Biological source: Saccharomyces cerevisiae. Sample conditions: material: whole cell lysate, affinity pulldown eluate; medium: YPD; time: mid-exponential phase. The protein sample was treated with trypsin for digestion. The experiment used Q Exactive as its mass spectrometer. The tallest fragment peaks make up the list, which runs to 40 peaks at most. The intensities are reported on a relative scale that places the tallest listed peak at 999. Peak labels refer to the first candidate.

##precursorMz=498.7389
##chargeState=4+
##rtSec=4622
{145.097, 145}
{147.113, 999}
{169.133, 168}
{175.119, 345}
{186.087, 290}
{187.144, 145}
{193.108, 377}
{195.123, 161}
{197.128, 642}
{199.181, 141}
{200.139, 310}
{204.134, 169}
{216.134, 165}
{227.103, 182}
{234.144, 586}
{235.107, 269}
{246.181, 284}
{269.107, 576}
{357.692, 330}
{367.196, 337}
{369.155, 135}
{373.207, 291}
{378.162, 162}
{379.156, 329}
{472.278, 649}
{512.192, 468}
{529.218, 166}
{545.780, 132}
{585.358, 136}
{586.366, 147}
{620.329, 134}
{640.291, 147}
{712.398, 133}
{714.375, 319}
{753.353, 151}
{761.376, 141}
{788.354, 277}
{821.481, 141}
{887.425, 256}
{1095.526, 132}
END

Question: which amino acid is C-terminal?
K (lysine).

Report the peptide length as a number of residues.
It contains 17 residues.

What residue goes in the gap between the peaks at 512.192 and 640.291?
A gap of 128.099 fits lysine (K), residue mass 128.095.

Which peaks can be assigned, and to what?
y1 +K 147.113 | y2 +S 234.144 | y6 714.375 | y6^2 357.692 | y10^2 545.780 | b2 +HM 269.107 | b4 +QD 512.192 | b5 +K 640.291 | b6^2 +D 378.162 | y2-18 216.134 | b3-18 379.156 | b6-18^2 369.155

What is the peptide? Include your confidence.
* HMQDKDFSAFAHETISK (almost certain)

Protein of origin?
Nucleolar pre-ribosomal-associated protein 1 (URB1, P34241), residues 1067 to 1083.

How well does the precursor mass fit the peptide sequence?
+2.9 ppm, based on a calculated m/z of 498.7375.